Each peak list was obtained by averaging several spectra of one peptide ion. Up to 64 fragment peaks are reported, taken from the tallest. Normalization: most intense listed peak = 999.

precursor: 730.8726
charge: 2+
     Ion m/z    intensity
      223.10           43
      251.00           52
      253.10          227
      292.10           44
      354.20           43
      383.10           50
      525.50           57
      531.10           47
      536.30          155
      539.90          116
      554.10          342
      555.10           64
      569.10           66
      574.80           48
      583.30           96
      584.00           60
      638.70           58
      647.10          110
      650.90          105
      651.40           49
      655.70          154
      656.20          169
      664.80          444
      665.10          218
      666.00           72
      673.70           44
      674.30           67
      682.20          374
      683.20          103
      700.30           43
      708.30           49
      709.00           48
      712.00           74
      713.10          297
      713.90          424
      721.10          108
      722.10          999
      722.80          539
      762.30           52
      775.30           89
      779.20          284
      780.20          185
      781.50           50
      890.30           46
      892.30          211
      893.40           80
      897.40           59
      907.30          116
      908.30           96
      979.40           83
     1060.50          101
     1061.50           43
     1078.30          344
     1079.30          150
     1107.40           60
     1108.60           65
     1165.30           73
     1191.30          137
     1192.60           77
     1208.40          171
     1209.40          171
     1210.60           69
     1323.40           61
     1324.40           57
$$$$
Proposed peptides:
* HDTSLKPISVSYN: confident
Mods: none
Theoretical neutral mass: 1459.7307 Da
Matched intensity: 61%
Bond coverage: 10 of 12
Protein: Carbonic anhydrase 1 (CA1, P00915)
Location: 41-53
Species: Homo sapiens
Stretches of unproven order: S4-L5, K6-P7
Fragment assignments:
ion	m/z
precursor-H2O++	722.10
precursor-NH3++	722.80
b12++	664.80
y6+	682.20
b10+	1078.30
b5+	554.10
y7+ or b7+	779.20
b2+	253.10
y6-NH3+ or b6-NH3+	665.10
b8+	892.30
y11+	1208.40
b10+ 13C	1079.30
y8+	907.30
b10++	539.90
y6+ 13C	683.20
b10-H2O+	1060.50
b11++	583.30
b9+	979.40
b8+ 13C	893.40
b11+	1165.30
y5+	569.10
b5+ 13C	555.10
y12+	1323.40
y10+	1107.40
y12+ 13C	1324.40
y3+	383.10
y8-NH3+	890.30

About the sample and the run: The material is from Homo sapiens. Fragmentation = CID. The fragment scans are low resolution (about ±0.5 m/z).